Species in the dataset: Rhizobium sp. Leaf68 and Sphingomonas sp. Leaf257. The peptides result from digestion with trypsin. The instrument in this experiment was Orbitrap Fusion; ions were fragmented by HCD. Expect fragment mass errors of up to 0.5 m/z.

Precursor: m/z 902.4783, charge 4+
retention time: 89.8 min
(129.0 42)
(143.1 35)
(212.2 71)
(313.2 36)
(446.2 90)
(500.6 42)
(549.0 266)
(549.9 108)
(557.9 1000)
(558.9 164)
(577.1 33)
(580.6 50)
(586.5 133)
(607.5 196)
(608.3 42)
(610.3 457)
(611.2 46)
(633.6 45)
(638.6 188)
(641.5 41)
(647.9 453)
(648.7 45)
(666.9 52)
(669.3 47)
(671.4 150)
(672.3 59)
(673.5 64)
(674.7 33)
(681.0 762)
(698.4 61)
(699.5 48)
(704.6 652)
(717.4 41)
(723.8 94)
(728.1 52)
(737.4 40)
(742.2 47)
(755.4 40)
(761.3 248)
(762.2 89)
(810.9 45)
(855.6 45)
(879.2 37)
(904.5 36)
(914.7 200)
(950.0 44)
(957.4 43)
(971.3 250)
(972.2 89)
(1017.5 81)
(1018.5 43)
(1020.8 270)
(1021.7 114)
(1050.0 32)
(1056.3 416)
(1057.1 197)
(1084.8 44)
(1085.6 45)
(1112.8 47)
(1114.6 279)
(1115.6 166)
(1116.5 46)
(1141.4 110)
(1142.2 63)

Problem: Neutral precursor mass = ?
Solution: The neutral mass is 3605.884 Da, from (m/z − 1.00728) × 4.

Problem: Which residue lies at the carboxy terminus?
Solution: Lysine (K)

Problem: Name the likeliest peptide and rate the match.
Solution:
1. AAMKGPDGKVETAEFSHAIVAIGIVPNTENIGLEK 0.99

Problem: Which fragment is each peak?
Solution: b2 at 143.1; y4 at 446.2; y10^2+ at 557.9; b17^3+ at 586.5; y11^2+ at 607.5; b18^3+ at 610.3; b19^3+ at 647.9; b7 at 671.4; b7 isotope at 672.3; y6 at 673.5; b20^3+ at 681.0; b21^3+ at 704.6; b23^3+ at 761.3; b18^2+ at 914.7; b19^2+ at 971.3; y9 at 1017.5; y9 isotope at 1018.5; b20^2+ at 1020.8; b21^2+ at 1056.3; b22^2+ at 1112.8; y10 at 1114.6; y10 isotope at 1115.6; b23^2+ at 1141.4

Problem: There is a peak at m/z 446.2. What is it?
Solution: m/z: 446.2 | Ion: y4 | Description: the last 4 residues (GLEK), charge 1+

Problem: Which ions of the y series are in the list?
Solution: y4, y6, y9, y10 and y11.

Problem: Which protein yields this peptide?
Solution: Dihydrolipoyl dehydrogenase (SB4_11535, A0A147ISF6, Sphingomonas sanguinis), residues 248 to 282 (shared; other genes: 2).